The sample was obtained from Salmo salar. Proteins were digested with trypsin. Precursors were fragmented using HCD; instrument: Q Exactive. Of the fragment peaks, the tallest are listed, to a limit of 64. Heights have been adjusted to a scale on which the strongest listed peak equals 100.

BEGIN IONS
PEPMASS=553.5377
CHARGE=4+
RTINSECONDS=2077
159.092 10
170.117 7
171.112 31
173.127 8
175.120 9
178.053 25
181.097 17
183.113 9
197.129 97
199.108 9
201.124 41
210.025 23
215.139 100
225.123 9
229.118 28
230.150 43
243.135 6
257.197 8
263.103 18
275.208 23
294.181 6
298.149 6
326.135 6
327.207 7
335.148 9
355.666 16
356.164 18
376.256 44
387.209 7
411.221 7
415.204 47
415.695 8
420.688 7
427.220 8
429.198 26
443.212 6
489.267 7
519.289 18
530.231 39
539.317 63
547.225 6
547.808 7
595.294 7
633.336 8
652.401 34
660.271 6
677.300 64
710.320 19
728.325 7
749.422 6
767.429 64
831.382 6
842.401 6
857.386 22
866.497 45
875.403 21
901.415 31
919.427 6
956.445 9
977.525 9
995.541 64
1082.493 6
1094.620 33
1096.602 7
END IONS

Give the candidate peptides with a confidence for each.
EIFDSRGNPTVEVDLYTKK
Confidence: very high, 99%

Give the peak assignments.
- 215.14: a2
- 767.43: y6
- 995.54: y8
- 539.32: y4
- 415.20: int. SRGN
- 866.50: y7
- 376.26: y3
- 230.15: int. TK
- 201.12: int. TV
- 652.40: y5
- 901.42: b8-H2O
- 171.11: int. PT-CO
- 229.12: int. VE
- 275.21: y2
- 263.10: int. FD
- 181.10: int. PT-H2O
- 977.53: y8-H2O
- 225.12: b2-H2O
- 183.11: int. TV-H2O
- 199.11: int. PT
- 257.20: y2-H2O
- 173.13: int. TV-CO
- 427.22: int. PTVE
- 489.27: y8-H2O^2+
- 547.81: y9^2+
- 243.14: b2
- 919.43: b8
- 749.42: y6-H2O
- 443.21: int. VEVD